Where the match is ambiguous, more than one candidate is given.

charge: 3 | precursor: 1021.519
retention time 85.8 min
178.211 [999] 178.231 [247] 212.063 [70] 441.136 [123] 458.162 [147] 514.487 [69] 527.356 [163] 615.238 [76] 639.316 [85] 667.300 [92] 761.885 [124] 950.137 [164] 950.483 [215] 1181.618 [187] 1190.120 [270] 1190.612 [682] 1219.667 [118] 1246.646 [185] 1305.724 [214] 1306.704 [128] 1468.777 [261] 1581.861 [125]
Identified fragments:
527.356: y(5)+
1305.724: y(11)+
1468.777: y(12)+ +Y
1581.861: y(13)+ +L
1190.120: y(20)++
1246.646: y(21)++ +L
458.162: b(4)+
1181.618: y(20)-NH3++
212.063: b(2)-NH3+
441.136: b(4)-NH3+
667.300: b(6)-NH3+
1190.612: y(20)++ isotope
Possible peptides:
  NNNDILPNSQEELLYSSK[+114.0429]QSFPGILK [fairly confident, 90%]
Mods: a diglycine remnant of ubiquitin on K18; Molecular formula: C134H212N36O46; Calculated monoisotopic mass: 3061.5356 Da; Backbone bonds with an ion: 7 of 25; Source protein: NEDD4-binding protein 2 (N4BP2, Q86UW6); Precursor neutral mass: 3061.535 Da

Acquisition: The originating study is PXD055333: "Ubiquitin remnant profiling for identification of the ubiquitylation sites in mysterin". The specimen is from Homo sapiens. Sample conditions: strain: HEK293T; material: cells; genotype: mysterin RING finger mutant (H4014N) overexpression; extract: K-ε-GG ubiquitin remnant peptide enrichment. The digest was prepared with trypsin. Instrument: Orbitrap Fusion Lumos, HCD.